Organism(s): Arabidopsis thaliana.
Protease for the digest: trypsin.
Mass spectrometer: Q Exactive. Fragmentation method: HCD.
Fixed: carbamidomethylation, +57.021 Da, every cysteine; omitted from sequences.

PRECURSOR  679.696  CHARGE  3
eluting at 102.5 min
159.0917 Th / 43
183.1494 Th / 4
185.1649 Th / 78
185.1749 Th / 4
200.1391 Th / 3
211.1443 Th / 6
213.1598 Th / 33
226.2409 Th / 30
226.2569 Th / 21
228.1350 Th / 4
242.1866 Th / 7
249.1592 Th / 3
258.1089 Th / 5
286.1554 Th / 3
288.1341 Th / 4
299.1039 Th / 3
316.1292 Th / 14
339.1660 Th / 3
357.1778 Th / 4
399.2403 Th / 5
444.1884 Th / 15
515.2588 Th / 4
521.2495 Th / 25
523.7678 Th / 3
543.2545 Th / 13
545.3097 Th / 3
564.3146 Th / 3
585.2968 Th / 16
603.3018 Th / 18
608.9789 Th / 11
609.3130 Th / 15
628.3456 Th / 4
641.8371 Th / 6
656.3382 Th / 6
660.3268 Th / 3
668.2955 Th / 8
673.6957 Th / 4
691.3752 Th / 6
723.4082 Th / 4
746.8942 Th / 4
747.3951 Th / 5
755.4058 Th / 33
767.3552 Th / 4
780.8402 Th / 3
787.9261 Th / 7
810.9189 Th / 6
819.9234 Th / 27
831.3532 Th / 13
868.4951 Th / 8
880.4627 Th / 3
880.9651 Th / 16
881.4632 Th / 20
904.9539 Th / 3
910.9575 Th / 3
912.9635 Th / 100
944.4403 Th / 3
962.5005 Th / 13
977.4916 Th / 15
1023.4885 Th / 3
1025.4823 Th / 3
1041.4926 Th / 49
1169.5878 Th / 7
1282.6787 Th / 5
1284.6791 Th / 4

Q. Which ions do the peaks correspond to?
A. 668.2955 y(6), 831.3532 y(7) +Y, 944.4403 y(8) +L, 1041.4926 y(9) +P, 521.2495 y(9)(2+), 1169.5878 y(10) +K, 585.2968 y(10)(2+), 1282.6787 y(11) +L, 641.8371 y(11)(2+), 691.3752 y(12)(2+) +V, 819.9234 y(14)(2+) +EQ, 912.9635 y(15)(2+) +W, 608.9789 y(15)(3+), 962.5005 y(16)(2+) +V, 213.1598 b(2) +LV, 399.2403 b(3) +W, 656.3382 b(5) +EQ, 755.4058 b(6) +V, 868.4951 b(7) +L, 767.3552 y(7)-CH4SO, 977.4916 y(9)-CH4SO, 1023.4885 y(9)-H2O, 746.8942 y(13)-NH3(2+), 787.9261 y(14)-CH4SO(2+), 810.9189 y(14)-H2O(2+), 880.9651 y(15)-CH4SO(2+), 185.1649 a(2), 628.3456 a(5), 673.6957 prec-H2O(3+), 183.1494 int(PL-CO), 200.1391 int(QV-CO), 211.1443 int(PL), 228.1350 int(QV), 242.1866 int(LK), 258.1089 int(EQ), 286.1554 int(VW), 288.1341 int(WE-CO), 316.1292 int(WE), 339.1660 int(EQV-H2O), 357.1778 int(EQV), 444.1884 int(WEQ), 543.2545 int(VWEQ), 159.0917 imm(W), 609.3130 y(15)(3+)+i, 747.3951 y(13)-NH3(2+)+i, 881.4632 y(15)-CH4SO(2+)+i

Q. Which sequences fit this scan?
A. LVWEQVLKPLYGM[Oxidation]TTDK (high, 99%)